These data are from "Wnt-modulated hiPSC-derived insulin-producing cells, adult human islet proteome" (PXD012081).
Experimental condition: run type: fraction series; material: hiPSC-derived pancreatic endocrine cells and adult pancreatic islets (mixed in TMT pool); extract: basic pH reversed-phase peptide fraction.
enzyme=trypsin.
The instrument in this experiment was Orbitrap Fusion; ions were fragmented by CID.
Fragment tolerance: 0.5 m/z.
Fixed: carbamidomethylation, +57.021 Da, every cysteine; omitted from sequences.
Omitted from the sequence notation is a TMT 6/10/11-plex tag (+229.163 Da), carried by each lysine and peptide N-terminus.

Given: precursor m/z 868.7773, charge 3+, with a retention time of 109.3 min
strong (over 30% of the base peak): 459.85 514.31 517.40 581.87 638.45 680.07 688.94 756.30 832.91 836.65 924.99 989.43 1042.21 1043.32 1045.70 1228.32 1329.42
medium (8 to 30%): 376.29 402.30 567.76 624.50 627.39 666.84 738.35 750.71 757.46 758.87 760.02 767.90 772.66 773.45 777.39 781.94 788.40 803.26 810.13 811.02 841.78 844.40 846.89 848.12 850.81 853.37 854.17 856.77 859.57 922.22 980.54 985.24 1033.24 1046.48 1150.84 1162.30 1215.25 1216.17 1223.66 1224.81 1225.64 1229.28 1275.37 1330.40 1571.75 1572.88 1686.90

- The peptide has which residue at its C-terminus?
  R, arginine.

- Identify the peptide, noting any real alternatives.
  KTDDDEITWGNDELPIER (99%)

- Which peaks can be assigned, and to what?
  y4+ 514.31; y5+ +L 627.39; y6+ +E 756.30; y8+ +ND 985.24; y9+ +G 1042.21; y10+ +W 1228.32; y11+ +T 1329.42; y13+ +EI 1571.75; y14++ +D 844.40; b3+ +KTD 803.26; b3++ 402.30; b4++ +D 459.85; b5++ +D 517.40; b6+ +E 1162.30; b6++ 581.87; b7++ +I 638.45; b8++ +T 688.94; b9++ +W 781.94; b10++ +G 810.13; b12++ +ND 924.99; b13++ +E 989.43; b14++ +L 1045.70; b16++ +PI 1150.84; y6-H2O+ 738.35; y7-H2O+ 853.37; y13-H2O++ 777.39; b13-H2O++ 980.54; y6+ 13C 757.46; y9+ 13C 1043.32; y10+ 13C 1229.28; y11+ 13C 1330.40; y13+ 13C 1572.88

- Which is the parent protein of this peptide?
  Tyrosine-protein phosphatase non-receptor type 13 (PTPN13, Q12923), residues 2143 to 2160.

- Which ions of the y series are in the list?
  y4, y5, y6, y8, y9, y10, y11, y13 and y14.

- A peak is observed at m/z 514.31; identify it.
  m/z 514.31 = y4+; the last 4 residues (PIER), charge 1+.